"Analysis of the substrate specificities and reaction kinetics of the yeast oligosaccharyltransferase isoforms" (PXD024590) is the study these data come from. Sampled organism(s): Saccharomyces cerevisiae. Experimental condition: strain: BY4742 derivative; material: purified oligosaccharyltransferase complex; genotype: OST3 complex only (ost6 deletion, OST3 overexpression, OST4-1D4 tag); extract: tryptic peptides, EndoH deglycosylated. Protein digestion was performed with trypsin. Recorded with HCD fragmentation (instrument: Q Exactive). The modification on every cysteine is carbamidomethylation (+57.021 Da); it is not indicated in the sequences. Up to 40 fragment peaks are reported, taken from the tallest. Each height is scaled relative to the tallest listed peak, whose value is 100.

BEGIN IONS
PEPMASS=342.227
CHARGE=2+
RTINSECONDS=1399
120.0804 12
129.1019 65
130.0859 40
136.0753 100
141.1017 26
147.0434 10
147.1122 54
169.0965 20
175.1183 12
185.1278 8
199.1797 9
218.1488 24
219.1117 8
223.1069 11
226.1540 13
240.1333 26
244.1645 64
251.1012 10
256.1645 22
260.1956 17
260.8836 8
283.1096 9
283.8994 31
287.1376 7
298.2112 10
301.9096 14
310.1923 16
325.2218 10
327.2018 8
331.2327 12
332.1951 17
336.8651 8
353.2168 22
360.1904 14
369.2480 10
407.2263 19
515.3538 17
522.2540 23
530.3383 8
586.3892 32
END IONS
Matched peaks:
mz,ion
147.1122,y_1 +K
218.1488,y_2 +A
331.2327,y_3 +L
515.3538,y_5 +AL
586.3892,y_6 +A
169.0965,b_2 +PA
240.1333,b_3 +A
353.2168,b_4 +L
129.1019,y_1-18
130.0859,y_1-17
141.1017,a_2
325.2218,a_4
256.1645,AAL internal
298.2112,ALL internal
369.2480,AALL internal
Best hit: PAALLAK
ID confidence: 99%
PTMs: none; Formula: C32H58N8O8; Calculated mass: 682.4378 Da; Bonds covered: 6 of 6; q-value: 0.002; Source protein: Dolichyl-diphosphooligosaccharide--protein glycosyltransferase subunit STT3 (STT3, P39007); Organism: Saccharomyces cerevisiae; Stretches of unproven order: none